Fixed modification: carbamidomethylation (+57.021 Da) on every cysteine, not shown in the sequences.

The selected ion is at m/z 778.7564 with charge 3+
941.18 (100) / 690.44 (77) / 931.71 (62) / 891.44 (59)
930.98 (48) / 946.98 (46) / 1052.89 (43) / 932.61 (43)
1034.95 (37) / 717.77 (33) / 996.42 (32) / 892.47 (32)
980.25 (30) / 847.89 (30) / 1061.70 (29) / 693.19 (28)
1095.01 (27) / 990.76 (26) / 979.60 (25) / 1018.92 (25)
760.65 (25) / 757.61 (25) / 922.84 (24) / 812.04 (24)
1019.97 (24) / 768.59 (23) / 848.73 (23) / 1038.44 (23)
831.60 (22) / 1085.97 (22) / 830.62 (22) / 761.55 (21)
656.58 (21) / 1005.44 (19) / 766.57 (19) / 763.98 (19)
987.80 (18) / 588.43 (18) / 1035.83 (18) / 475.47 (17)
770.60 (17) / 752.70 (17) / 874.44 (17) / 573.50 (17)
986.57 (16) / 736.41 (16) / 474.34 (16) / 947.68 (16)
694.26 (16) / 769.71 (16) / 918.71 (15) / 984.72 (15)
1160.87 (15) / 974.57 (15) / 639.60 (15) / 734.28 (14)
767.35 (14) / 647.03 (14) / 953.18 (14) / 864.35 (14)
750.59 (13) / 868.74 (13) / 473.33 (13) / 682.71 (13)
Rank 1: VLLFTTQEEVGSVTNQLNTLK [firm, 99%]
PTMs: none
Chemical formula: C103H172N26O35
Calculated mass: 2333.2478 Da
Mass error: -0.2 ppm
Matched intensity: 21%
Bond coverage: 9 of 20
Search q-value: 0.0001
Organism: Trypanosoma brucei
Interpreted peaks:
* 473.33 = b4
* 475.47 = y4
* 588.43 = y5
* 766.57 = y14++
* 830.62 = y7 or y15++
* 930.98 = b17++
* 931.71 = y8 or y17++
* 987.80 = b18++
* 1005.44 = y18++
* 1038.44 = b19++
* 1061.70 = b9 or y19++
* 1095.01 = b20++
* 1160.87 = b10

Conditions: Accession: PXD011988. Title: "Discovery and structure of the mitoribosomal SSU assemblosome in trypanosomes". The sample comes from Trypanosoma brucei brucei TREU927. Protease for the digest: trypsin. Which instrument? LTQ Orbitrap Elite. Low-resolution MS/MS; allow 0.5 m/z on fragment masses.